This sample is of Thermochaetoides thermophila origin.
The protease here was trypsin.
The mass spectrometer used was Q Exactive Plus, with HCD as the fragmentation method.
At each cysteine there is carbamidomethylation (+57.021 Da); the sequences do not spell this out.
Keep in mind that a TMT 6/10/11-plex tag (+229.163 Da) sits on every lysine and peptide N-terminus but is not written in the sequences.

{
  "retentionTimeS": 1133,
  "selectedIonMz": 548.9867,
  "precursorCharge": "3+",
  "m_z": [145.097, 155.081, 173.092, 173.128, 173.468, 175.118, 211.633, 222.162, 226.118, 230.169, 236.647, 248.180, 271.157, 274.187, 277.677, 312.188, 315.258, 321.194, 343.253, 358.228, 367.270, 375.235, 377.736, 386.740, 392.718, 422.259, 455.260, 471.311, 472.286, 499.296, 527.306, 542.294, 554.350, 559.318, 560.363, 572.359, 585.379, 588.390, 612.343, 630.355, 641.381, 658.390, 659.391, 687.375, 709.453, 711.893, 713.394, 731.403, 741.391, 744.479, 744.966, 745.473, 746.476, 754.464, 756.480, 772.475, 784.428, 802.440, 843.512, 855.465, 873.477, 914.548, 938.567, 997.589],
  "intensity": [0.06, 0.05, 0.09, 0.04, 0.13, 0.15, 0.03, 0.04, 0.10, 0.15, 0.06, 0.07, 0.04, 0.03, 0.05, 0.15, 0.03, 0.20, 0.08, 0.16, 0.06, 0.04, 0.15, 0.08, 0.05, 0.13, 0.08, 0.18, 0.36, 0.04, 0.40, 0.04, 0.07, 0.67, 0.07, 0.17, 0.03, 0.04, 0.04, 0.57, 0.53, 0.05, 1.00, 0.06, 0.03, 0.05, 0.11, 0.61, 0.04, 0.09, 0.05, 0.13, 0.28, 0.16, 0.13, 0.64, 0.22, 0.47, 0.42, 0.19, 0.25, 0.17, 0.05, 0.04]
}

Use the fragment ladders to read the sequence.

For precursor m/z 548.9867 and charge 3+: neutral mass 1643.938 Da.

From the C-terminus, the y series, with water plus one proton (19.018) as its origin:
y1 175.118: +156.100 = R
y2 274.187: +99.069 = V
y3 375.235: +101.048 = T
y4 472.286: +97.051 = P
y5 559.318: +87.032 = S
y6 630.355: +71.037 = A
y7 731.403: +101.048 = T
y8 802.440: +71.037 = A
y9 873.477: +71.037 = A
What remains between the final y ion and the whole peptide (MH+)? 771.47 = an open gap

Series: b; read from: N-terminus; start: a proton (1.007):
b1 358.228: +357.221 = Q with the terminal +229.16
b2 471.311: +113.083 = L/I
b3 572.359: +101.048 = T
b4 659.391: +87.032 = S
b5 772.475: +113.084 = L/I
b6 843.512: +71.037 = A
b7 914.548: +71.036 = A

Matched peptide: QITSLAATASPTVR. Calculated mass: 1643.941 Da. Note that the steps do not separate L from I.

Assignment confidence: firm, 99%
Identified fragments: 175.12: y1 +R | 274.19: y2 +V | 375.24: y3 +T | 472.29: y4 +P | 236.65: y4++ | 559.32: y5 +S | 630.36: y6 +A | 731.40: y7 +T | 802.44: y8 +A | 873.48: y9 +A | 358.23: b1 +Q | 471.31: b2 +I | 572.36: b3 +T | 659.39: b4 +S | 772.48: b5 +L | 843.51: b6 +A | 914.55: b7 +A | 455.26: y4-NH3 | 542.29: y5-NH3 | 271.16: y5-H2O++ | 612.34: y6-H2O | 713.39: y7-H2O | 784.43: y8-H2O | 392.72: y8-H2O++ | 855.47: y9-H2O | 554.35: b3-H2O | 641.38: b4-H2O | 754.46: b5-H2O | 997.59: b8-H2O | 744.48: a5 | 145.10: internal AT-CO | 155.08: internal AT-H2O | 173.09: internal AT | 230.17: tag ion